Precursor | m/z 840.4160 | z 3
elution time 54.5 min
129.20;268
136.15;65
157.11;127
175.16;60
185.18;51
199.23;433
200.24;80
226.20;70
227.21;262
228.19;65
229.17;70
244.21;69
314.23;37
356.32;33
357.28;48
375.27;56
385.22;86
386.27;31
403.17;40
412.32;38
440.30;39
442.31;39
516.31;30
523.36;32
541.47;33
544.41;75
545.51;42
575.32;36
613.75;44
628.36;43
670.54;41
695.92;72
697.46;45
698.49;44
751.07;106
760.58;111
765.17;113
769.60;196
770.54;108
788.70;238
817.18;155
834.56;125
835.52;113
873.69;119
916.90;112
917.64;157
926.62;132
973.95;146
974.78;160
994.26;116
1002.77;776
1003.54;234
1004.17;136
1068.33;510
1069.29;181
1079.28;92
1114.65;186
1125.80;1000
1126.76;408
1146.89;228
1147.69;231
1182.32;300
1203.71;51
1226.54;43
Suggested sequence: GVIDMGNSLIERGACAGSEDAVKAR
Probability correct: 0.99
Chemical formula: C102H175N33O37S2; Monoisotopic mass: 2518.2268 Da; Intensity explained: 49%; Cleavages seen: 13 of 24; Source protein: Spectrin alpha chain, non-erythrocytic 1 (Sptan1, P16546); Protein positions: 1608-1632; Species: Mus musculus; Precursor neutral mass: 2518.226 Da; Order not fixed by the main ion series: G1-V2, G13-D20, A21-A24
Peaks accounted for: 1125.80 = y22^2; 1002.77 = y20^2; 1068.33 = y21^2; 1182.32 = y23^2; 129.20 = a2; 788.70 = y23^3 or y7; 817.18 = y16^2; 973.95 = y19^2; 157.11 = b2; 834.56 = parent-H2O^3; 873.69 = y17^2; 916.90 = y18^2; 760.58 = y15^2; 385.22 = b4; 544.41 = y5; 695.92 = y14^2; 229.17 = y2-NH3; 175.16 = y1; 412.32 = y13^3; 356.32 = y3-H2O; 386.27 = b4 iso1; 516.31 = b5

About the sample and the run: The analysed material came from Mus musculus. Nuclear extracts, anti-FLAG M2 magnetic bead IP, on-bead trypsin/LysC digestion, C18 StageTip desalting; nano-LC on 50 cm C18 column, 100 min gradient, Orbitrap Fusion with HCD fragmentation and ion trap MS2; label-free quantification. The sample: strain: TX1072 female embryonic stem cell line or derived clone; material: embryonic stem cell nuclear extract; extract: anti-FLAG immunoprecipitation, on-bead digest. The peptides come from proteins digested with trypsin. Spectra from Orbitrap Fusion, fragmentation method HCD. MS2 resolution: low (0.5 m/z tolerance).